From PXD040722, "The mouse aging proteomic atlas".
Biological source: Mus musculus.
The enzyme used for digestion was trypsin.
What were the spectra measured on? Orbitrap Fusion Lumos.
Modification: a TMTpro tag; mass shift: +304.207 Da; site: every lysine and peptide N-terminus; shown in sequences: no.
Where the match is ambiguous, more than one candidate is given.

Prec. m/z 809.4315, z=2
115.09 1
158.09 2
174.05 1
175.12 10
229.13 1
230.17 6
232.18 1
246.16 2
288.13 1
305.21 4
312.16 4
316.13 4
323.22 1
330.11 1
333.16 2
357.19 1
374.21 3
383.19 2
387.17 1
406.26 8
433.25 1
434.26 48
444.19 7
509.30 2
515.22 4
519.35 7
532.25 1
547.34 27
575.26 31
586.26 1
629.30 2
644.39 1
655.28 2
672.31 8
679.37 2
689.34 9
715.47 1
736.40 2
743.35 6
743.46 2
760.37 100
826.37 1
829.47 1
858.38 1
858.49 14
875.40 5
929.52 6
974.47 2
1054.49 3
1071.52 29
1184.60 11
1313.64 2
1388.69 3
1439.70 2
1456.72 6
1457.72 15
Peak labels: 175.12 -> y(1); 246.16 -> y(2); 374.21 -> y(3); 689.34 -> y(5); 760.37 -> y(6); 875.40 -> y(7); 974.47 -> y(8); 1071.52 -> y(9); 1184.60 -> y(10); 434.26 -> b(1); 547.34 -> b(2); 644.39 -> b(3); 743.46 -> b(4); 858.49 -> b(5); 929.52 -> b(6); 158.09 -> y(1)-NH3; 229.13 -> y(2)-NH3; 357.19 -> y(3)-NH3; 575.26 -> y(4)-NH3; 672.31 -> y(5)-NH3; 743.35 -> y(6)-NH3; 858.38 -> y(7)-NH3; 1054.49 -> y(9)-NH3; 406.26 -> a(1); 519.35 -> a(2); 715.47 -> a(4); 288.13 -> int(PW[+31.9898]-CO); 312.16 -> int(PVD); 316.13 -> int(PW[+31.9898]); 383.19 -> int(PVDA); 387.17 -> int(APW[+31.9898]); 444.19 -> int(PW[+31.9898]Q); 515.22 -> int(APW[+31.9898]Q); 305.21 -> tag ion
Suggested sequence: EIPVDAPW[+31.9898]QAR
Confidence: 90%
Modifications: dioxidation on W8
Chemical formula: C66[13C]7H113N17[15N]2O22
Error: +0.1 ppm
Bonds covered: 9 of 10
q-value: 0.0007
Protein: Amine oxidase [flavin-containing] A (Maoa, Q64133)
Residues the ladder does not order: P7-W8